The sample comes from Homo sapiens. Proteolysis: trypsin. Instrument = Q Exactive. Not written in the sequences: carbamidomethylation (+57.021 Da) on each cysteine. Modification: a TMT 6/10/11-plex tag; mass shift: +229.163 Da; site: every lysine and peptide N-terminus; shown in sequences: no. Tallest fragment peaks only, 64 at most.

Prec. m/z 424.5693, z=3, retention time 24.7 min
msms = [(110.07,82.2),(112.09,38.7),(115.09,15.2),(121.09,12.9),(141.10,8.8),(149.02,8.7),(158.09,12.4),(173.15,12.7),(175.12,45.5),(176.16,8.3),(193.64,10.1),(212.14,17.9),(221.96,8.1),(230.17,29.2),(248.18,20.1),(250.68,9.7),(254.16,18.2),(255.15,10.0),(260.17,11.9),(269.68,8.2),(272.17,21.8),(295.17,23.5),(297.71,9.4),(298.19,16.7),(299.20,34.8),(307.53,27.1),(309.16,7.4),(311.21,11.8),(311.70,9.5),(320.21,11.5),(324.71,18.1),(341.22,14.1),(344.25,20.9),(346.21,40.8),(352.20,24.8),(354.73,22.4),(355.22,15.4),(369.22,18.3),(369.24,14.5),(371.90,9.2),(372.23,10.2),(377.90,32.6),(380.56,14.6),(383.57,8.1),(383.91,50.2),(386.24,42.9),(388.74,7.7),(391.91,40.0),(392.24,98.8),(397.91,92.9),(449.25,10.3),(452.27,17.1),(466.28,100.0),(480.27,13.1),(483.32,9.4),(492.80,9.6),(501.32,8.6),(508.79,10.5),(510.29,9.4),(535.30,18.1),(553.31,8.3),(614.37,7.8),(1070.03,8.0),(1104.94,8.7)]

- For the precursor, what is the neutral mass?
  A neutral mass of 1270.686 Da follows from (m/z − 1.00728) × 3.

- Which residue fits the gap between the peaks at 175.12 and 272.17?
  The residue matching the gap of 97.05 is proline (P), residue mass 97.05.

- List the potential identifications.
  RPRS(+79.97)PPPR, probability 99%

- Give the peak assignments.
  175.12 is y1; 272.17 is y2; 369.22 is y3; 466.28 is y4; 193.64 is b1^2; 483.32 is b2; 320.21 is b3^2; 158.09 is y1-17; 254.16 is y2-18; 255.15 is y2-17; 352.20 is y3-17; 449.25 is y4-17; 535.30 is y5-98; 311.21 is b3-18^2; 311.70 is b3-17^2; 354.73 is b4-98^2; 391.91 is p-98^3; 112.09 is R-17 immonium; 230.17 is tag ion

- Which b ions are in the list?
  b1, b2 and b3.

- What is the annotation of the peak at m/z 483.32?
  The peak at m/z 483.32 comes from b2, that is, the first 2 residues (RP), charge 1+.

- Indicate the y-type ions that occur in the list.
  y1, y2, y3 and y4.

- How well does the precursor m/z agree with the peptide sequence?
  The m/z should be 424.5694 in theory, so the error is -0.1 ppm.